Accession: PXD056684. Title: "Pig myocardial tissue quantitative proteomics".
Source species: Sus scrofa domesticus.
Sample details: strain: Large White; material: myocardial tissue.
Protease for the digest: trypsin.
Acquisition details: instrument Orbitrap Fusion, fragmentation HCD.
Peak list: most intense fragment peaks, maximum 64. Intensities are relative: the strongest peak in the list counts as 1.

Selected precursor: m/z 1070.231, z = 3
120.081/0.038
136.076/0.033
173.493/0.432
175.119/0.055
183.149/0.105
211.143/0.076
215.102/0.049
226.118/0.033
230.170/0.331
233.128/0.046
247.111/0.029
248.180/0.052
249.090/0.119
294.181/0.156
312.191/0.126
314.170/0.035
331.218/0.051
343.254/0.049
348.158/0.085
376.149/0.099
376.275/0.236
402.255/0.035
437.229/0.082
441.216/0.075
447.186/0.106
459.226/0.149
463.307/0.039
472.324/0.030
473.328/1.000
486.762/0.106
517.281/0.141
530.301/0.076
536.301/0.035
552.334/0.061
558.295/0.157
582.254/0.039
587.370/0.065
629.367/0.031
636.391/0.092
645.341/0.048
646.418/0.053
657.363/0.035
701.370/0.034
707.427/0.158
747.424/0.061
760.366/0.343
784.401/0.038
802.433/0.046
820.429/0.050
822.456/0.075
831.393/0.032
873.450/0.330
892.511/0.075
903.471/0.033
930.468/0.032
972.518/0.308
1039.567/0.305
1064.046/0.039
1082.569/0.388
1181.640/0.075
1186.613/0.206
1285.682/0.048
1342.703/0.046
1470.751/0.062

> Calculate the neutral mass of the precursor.
Subtract 1.00728 from the m/z and multiply the result by 3: 3207.671 Da.

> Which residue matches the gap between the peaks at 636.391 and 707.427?
They sit 71.036 apart, and that matches alanine (A) (residue mass 71.037).

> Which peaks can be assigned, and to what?
376.275 [y1 +K(+229.16)], 473.328 [y2 +P], 636.391 [y3 +Y], 707.427 [y4 +A], 822.456 [y5 +D], 1082.569 [y7 +PY], 1181.640 [y8 +V], 331.218 [b1 +(+229.16)-T], 402.255 [b2 +A], 517.281 [b3 +D], 645.341 [b4 +Q], 760.366 [b5 +D], 873.450 [b6 +L], 972.518 [b7 +V], 1186.613 [b9 +VD], 1285.682 [b10 +V], 1342.703 [b11 +G], 1470.751 [b12 +Q], 183.149 [int PL-CO], 211.143 [int PL], 215.102 [int VD], 226.118 [int QP], 247.111 [int M(+15.99)V], 249.090 [int TM(+15.99)], 294.181 [int PLT-H2O], 312.191 [int PLT], 314.170 [int VVD], 348.158 [int TM(+15.99)V], 376.149 [int PYD], 447.186 [int PYDA], 459.226 [int PLTM(+15.99)], 558.295 [int PLTM(+15.99)V], 657.363 [int PLTM(+15.99)VV], 136.076 [Imm-Y], 230.170 [tag ion]

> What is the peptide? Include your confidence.
(+229.16)-TADQDLVVDVGQPLTM(+15.99)VVPYDAYPK(+229.16) - 0.99

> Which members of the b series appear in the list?
b1, b2, b3, b4, b5, b6, b7, b9, b10, b11 and b12.